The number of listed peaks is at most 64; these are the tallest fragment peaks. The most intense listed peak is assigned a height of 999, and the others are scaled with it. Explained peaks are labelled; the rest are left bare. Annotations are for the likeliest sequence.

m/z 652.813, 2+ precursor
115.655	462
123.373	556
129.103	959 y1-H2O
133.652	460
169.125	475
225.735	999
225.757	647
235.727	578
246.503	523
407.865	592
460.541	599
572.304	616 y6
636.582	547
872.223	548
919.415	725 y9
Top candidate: LTGNAEM[+15.9949]APADAK, probability 0.60; or something else, probability 0.40
Neutral mass: 1303.611 Da

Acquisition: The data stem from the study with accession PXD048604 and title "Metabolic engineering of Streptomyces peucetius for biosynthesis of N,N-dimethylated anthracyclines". Species sampled: Streptomyces peucetius subsp. caesius. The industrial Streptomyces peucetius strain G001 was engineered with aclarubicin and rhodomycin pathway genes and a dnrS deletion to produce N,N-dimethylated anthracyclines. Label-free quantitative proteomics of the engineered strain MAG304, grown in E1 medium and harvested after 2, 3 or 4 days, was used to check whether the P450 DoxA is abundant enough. The peptides result from digestion with trypsin. These are HCD spectra acquired on Q Exactive HF.